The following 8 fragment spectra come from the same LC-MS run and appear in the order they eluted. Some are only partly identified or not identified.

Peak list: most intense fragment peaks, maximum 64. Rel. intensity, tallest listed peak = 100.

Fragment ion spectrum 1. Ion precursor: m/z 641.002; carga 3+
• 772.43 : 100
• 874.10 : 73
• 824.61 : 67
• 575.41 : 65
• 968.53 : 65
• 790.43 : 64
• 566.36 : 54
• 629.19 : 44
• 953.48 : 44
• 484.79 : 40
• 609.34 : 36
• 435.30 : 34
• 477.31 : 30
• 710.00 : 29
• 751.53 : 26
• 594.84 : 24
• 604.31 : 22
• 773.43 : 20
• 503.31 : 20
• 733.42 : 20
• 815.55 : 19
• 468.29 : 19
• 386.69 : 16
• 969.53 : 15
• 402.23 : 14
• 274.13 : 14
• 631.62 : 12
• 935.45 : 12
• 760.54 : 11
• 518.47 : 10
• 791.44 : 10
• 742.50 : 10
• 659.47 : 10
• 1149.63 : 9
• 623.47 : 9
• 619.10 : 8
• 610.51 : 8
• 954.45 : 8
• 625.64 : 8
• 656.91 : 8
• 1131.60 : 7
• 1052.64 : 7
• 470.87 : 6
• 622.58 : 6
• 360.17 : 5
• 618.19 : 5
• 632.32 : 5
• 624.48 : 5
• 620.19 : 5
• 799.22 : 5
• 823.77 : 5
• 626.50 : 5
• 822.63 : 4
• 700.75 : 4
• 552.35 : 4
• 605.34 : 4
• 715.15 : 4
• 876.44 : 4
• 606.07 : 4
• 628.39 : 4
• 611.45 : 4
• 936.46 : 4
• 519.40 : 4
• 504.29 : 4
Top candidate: no peptide assigned

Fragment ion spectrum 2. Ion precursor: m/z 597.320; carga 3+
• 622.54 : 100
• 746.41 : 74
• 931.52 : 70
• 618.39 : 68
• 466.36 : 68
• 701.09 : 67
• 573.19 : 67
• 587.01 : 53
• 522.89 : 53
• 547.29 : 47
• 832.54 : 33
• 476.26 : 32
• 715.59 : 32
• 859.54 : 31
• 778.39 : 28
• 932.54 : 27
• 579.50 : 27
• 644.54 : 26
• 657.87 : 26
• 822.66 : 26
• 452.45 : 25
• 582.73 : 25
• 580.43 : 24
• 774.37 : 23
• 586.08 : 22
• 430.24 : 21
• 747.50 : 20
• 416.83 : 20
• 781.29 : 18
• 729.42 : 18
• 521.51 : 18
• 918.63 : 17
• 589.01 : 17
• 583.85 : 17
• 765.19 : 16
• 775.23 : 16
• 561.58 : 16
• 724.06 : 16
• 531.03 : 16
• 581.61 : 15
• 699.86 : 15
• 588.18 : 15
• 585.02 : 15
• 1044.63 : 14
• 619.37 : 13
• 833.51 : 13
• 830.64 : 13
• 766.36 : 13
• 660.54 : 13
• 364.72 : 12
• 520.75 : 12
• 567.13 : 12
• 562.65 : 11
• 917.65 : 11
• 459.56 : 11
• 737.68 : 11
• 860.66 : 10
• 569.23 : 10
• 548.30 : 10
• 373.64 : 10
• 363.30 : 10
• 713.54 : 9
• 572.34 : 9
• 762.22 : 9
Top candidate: not identified

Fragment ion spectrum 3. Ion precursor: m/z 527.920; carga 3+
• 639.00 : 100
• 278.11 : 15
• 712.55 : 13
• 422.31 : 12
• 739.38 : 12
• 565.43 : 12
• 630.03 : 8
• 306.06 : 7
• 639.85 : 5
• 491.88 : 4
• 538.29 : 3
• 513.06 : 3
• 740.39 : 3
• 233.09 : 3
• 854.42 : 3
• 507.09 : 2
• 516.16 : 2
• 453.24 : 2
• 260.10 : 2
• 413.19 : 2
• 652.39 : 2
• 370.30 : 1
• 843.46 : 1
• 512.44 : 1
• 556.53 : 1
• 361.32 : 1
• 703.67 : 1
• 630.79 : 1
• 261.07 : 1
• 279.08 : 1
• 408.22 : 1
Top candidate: (cam)-TFFFKDSQYWR
Match confidence: fair
Peak assignments:
m/z 278.11: a2
m/z 306.06: b2
m/z 422.31: b6++
m/z 453.24: b3
m/z 491.88: y7++
m/z 565.43: y8++
m/z 630.03: y9-H2O++
m/z 639.00: y9++
m/z 712.55: y10++
m/z 739.38: y5
m/z 740.39: y5 13C
m/z 843.46: b6
m/z 854.42: y6

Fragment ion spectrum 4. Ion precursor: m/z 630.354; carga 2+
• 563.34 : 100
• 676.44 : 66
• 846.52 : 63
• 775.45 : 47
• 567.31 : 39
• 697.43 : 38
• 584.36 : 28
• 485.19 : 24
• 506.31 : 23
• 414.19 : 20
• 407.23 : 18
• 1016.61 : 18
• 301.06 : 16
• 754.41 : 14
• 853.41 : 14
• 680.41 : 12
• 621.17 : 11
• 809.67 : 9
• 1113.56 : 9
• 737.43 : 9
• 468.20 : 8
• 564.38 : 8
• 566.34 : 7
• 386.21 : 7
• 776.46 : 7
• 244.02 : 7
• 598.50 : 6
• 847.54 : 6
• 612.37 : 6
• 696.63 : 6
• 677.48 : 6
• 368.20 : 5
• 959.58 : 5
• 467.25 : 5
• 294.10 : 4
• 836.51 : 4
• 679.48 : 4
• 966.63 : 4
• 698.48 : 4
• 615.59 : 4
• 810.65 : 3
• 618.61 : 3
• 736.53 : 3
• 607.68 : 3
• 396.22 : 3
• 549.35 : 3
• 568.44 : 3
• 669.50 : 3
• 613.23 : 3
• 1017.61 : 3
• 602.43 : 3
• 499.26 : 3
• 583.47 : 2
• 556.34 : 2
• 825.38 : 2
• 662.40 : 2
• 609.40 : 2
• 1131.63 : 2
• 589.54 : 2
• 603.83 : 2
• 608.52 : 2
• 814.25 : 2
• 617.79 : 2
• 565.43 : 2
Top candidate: (cam)-ADGLAVIGVLM(ox)K
Match confidence: fair
Runners-up: AD(cam)GLAVIGVLM(ox)K (speculative)
Peak assignments (top candidate):
m/z 244.02: b2
m/z 294.10: y2
m/z 301.06: b3
m/z 386.21: a4
m/z 396.22: b4-H2O
m/z 407.23: y3
m/z 414.19: b4
m/z 467.25: b5-H2O
m/z 468.20: b5-NH3
m/z 485.19: b5
m/z 506.31: y4
m/z 556.34: a6
m/z 563.34: y5
m/z 564.38: y5 13C
m/z 584.36: b6
m/z 621.17: prec-H2O++
m/z 676.44: y6
m/z 677.48: y6 13C
m/z 679.48: b7-H2O
m/z 680.41: b7-NH3
m/z 697.43: b7
m/z 698.48: b7 13C
m/z 736.53: b8-H2O
m/z 737.43: b8-NH3
m/z 754.41: b8
m/z 775.45: y7
m/z 776.46: y7 13C
m/z 846.52: y8
m/z 847.54: y8 13C
m/z 853.41: b9
m/z 959.58: y9
m/z 966.63: b10
m/z 1016.61: y10
m/z 1017.61: y10 13C
m/z 1113.56: b11
m/z 1131.63: y11

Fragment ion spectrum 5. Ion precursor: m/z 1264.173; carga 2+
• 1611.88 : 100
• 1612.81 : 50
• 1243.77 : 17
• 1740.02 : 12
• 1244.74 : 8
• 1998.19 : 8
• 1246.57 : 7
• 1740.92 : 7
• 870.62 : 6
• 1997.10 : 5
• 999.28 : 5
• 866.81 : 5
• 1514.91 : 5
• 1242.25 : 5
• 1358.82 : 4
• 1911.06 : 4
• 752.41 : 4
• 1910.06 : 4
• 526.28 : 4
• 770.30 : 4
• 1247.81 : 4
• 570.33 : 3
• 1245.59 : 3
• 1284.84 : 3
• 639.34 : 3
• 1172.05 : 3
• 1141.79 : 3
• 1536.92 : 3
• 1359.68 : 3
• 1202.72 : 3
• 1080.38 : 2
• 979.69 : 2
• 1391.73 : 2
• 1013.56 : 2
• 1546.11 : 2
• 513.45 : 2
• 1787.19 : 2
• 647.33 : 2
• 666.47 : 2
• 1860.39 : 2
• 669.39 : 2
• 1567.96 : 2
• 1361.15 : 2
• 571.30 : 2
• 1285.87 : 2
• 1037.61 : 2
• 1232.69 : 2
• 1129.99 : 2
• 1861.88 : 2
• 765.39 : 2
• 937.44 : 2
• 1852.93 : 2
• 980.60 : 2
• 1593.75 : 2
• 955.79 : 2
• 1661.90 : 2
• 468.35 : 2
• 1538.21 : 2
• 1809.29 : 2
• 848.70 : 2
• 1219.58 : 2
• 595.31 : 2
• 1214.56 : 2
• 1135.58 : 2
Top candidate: (cam)-STATISGLKPGVDYTITVYAVTGR
Match confidence: fair
Peak assignments:
m/z 513.45: b5-H2O
m/z 647.33: a7
m/z 666.47: y6
m/z 870.62: y16++
m/z 979.69: y9
m/z 980.60: y9 13C
m/z 999.28: y19++
m/z 1013.56: b10
m/z 1243.77: y11
m/z 1244.74: y11 13C
m/z 1284.84: b13
m/z 1285.87: b13 13C
m/z 1358.82: y12
m/z 1359.68: y12 13C
m/z 1514.91: y14
m/z 1611.88: y15
m/z 1612.81: y15 13C
m/z 1661.90: b16
m/z 1740.02: y16
m/z 1740.92: y16 13C
m/z 1910.06: y18
m/z 1911.06: y18 13C

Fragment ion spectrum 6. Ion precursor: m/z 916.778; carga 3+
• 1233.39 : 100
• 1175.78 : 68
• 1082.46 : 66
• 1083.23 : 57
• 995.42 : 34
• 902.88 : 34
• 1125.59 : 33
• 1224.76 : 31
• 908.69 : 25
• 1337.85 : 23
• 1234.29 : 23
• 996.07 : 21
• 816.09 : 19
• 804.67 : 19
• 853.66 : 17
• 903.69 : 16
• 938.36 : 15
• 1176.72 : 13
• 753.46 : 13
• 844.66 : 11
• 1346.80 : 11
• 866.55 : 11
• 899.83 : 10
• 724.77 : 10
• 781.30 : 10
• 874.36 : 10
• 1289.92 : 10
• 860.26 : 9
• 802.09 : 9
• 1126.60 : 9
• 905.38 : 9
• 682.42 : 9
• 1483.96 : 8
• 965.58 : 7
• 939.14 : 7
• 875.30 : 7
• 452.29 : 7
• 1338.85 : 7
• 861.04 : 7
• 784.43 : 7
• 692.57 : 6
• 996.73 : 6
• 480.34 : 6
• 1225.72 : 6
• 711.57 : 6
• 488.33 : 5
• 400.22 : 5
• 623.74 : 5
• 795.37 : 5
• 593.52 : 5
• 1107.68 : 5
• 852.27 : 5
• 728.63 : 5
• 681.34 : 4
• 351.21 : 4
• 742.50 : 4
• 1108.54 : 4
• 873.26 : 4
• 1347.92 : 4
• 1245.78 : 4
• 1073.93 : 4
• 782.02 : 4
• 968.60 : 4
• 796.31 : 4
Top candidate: (cam)-GGLDWC(pam)NAGWLSDGSVQYPITKPR
Match confidence: speculative
Peak assignments:
m/z 711.57: y6
m/z 724.77: y13++
m/z 781.30: y14++ or b14++
m/z 902.88: y16++
m/z 938.36: y17++ or b17++
m/z 995.42: y18++
m/z 1082.46: y19++
m/z 1245.78: y11

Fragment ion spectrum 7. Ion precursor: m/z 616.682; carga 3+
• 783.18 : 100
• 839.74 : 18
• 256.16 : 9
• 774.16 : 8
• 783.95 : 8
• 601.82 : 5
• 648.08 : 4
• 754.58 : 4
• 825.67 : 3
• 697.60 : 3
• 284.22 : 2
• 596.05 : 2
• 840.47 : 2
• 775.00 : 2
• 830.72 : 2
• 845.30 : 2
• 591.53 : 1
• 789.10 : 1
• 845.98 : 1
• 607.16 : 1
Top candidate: (cam)-LLGNVLVC(pam)VLAHHFGK
Match confidence: speculative
Peak assignments:
m/z 256.16: a2
m/z 284.22: b2
m/z 648.08: y11++
m/z 697.60: y12++
m/z 754.58: y13++
m/z 774.16: y14-H2O++ or y14-NH3++
m/z 783.18: y14++
m/z 839.74: y15++

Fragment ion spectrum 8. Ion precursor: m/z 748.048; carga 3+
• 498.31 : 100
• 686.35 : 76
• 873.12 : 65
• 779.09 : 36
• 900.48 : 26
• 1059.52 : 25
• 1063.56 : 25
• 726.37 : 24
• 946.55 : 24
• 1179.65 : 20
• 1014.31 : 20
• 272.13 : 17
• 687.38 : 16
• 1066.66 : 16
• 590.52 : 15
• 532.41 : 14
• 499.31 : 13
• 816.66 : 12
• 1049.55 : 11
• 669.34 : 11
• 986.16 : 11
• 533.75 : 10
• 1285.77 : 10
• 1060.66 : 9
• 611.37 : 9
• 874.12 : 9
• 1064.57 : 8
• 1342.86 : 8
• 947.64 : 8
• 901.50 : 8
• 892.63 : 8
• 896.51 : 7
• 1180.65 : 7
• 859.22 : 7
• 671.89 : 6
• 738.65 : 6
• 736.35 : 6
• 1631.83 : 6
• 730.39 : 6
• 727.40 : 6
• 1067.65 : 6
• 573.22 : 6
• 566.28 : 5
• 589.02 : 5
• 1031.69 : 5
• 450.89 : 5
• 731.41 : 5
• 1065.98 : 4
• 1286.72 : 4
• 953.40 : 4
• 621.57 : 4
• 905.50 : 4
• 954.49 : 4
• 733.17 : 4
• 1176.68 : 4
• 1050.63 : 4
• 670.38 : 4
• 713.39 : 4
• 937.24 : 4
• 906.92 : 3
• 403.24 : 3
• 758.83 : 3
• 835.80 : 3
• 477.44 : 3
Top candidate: (cam)-SAGWNIPIGLLYC(pam)DLPEPR
Match confidence: tentative
Peak assignments:
m/z 272.13: y2
m/z 450.89: y7++
m/z 477.44: b9++
m/z 498.31: y4
m/z 499.31: y4 13C
m/z 532.41: y8++
m/z 533.75: b10++
m/z 573.22: b5
m/z 589.02: y9++
m/z 590.52: b11++
m/z 611.37: y5
m/z 669.34: b6-NH3
m/z 670.38: b6-NH3 13C
m/z 671.89: b12++
m/z 686.35: b6
m/z 687.38: b6 13C
m/z 726.37: y6
m/z 727.40: y6 13C
m/z 730.39: y12++
m/z 758.83: b13++
m/z 779.09: y13++
m/z 816.66: b14++
m/z 873.12: b15++
m/z 892.63: y15++
m/z 896.51: b8
m/z 900.48: y7
m/z 901.50: y7 13C
m/z 953.40: b9
m/z 986.16: b17++
m/z 1014.31: y17++
m/z 1049.55: y18++
m/z 1063.56: y8
m/z 1064.57: y8 13C
m/z 1066.66: b10
m/z 1067.65: b10 13C
m/z 1176.68: y9
m/z 1179.65: b11
m/z 1180.65: b11 13C
m/z 1342.86: b12
m/z 1631.83: b14

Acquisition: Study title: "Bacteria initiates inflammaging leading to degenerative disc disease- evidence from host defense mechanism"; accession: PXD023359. Organism: Homo sapiens. The sample: clinical group: degenerated disc. Digestion was done with trypsin. Instrument: LTQ Orbitrap Velos; fragmentation: CID. MS2 resolution: low (0.5 m/z tolerance).